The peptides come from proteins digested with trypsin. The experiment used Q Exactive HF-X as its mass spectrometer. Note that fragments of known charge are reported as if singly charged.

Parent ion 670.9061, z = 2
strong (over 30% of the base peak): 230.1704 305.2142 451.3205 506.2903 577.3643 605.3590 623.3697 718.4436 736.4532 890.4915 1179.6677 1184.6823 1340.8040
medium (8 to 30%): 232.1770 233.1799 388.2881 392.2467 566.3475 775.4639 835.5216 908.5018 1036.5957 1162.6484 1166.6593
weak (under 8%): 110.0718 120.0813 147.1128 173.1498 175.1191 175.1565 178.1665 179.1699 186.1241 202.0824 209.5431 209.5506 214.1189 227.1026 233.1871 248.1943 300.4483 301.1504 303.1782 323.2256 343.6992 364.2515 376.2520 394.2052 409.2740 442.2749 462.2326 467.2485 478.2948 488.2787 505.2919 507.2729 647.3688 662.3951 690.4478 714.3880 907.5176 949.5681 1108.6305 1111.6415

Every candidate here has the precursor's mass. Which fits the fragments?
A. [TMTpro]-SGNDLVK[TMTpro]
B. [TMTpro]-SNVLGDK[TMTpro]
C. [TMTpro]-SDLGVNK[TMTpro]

Candidate B, [TMTpro]-SNVLGDK[TMTpro]. The matched b and y ions number 4 for A, 12 for B and 5 for C.

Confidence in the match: confident, 99%
Peak labels: NV-CO internal (186.1241), NV internal (214.1189), whole tag (305.2142), a1 (364.2515), b1 (392.2467), y1 (451.3205), a2 (478.2948), b2-H2O (488.2787), b2 (506.2903), y2 (566.3475), a3 (577.3643), b3 (605.3590), y3 (623.3697), precursor-NH3++ (662.3951), a4 (690.4478), b4 (718.4436), y4 (736.4532), b5 (775.4639), y5 (835.5216), b6 (890.4915), y6 (949.5681), precursor (1340.8040)